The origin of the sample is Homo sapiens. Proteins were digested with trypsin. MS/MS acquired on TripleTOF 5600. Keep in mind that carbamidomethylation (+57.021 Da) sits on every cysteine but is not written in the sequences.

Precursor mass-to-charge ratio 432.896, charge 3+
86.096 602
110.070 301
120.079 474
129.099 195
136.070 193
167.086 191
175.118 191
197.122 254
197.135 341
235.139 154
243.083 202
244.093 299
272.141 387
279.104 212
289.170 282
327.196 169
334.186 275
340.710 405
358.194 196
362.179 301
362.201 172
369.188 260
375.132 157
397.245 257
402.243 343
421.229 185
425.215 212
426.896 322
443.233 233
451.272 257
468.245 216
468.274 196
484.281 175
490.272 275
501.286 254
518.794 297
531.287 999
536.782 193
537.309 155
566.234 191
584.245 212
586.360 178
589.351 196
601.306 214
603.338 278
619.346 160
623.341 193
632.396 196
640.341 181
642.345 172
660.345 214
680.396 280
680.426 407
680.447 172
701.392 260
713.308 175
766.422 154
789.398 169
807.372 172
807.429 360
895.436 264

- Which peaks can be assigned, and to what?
  531.287 is y4+, 86.096 is Imm-L/I, 120.079 is Imm-F, 272.141 is y2-NH3+, 402.243 is y3+, 426.896 is precursor-H2O+++, 110.070 is Imm-H, 362.179 is b3+, 334.186 is a3+, 490.272 is b4+, 895.436 is b7+, 468.245 is y7++, 536.782 is y8++, 175.118 is y1+, 789.398 is y6-H2O+, 619.346 is b5-H2O+

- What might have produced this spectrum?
  [Gln->pyro-Glu]-QIHKFEELNR
Match confidence: very likely, 95%